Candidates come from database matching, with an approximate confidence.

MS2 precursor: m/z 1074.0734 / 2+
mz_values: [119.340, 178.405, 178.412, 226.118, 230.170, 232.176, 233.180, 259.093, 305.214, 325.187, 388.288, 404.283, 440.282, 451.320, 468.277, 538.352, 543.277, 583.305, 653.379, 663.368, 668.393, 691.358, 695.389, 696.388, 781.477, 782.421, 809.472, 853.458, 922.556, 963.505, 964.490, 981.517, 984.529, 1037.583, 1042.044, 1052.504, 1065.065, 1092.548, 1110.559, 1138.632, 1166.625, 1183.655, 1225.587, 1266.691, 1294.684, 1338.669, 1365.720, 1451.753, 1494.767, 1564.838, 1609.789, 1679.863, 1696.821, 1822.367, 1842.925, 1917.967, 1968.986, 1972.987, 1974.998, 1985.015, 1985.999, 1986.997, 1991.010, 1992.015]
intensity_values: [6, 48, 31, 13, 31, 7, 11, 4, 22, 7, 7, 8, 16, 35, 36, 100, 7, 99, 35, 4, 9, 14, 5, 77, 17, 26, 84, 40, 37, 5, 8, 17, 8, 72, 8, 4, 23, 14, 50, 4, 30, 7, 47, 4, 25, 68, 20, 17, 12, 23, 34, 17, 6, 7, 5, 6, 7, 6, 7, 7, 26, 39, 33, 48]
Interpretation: [TMTpro]-YDLILDEQAEDSK[TMTpro]
Conf.: near certain
Alternatives: none
Chemical formula: C82[13C]14H153N17[15N]4O33
Theoretical neutral mass: 2146.1291 Da
Precursor mass error: +1.5 ppm
Backbone bonds with an ion: 12 of 12
Protein: Peptidyl-prolyl cis-trans isomerase-like 4 (PPIL4, Q8WUA2)
Organism: Homo sapiens
Order not shown by the fragments: none
Fragment annotation:
y2	538.352
b2	583.305
b4	809.472
b3	696.388
b6	1037.583
y9	1338.669
y7	1110.559
y8	1225.587
y5	853.458
b5	922.556
b1	468.277
y3	653.379
y1	451.320
b11	1609.789
b7	1166.625
y4	782.421
b8	1294.684
prec-H2O²⁺	1065.065
y11	1564.838
whole tag	305.214
b9	1365.720
y6	981.517
y10	1451.753
y12	1679.863
a4	781.477
a1	440.282
y7-H2O	1092.548
b10	1494.767
a3	668.393
y6-NH3	964.490
b12	1696.821
y6-H2O	963.505
a8	1266.691
a7	1138.632

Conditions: Sample origin: Homo sapiens. The sample: strain: HCT116; material: cell lysate; extract: soluble fraction after 48-58 °C heat gradient; multiplexed treatments: water control, O-acetyl-ADP-ribose, ADP-ribose, nicotinamide, NAD, AMP (1 mM each). Digestion was done with trypsin. Measured on Orbitrap Fusion Lumos (HCD).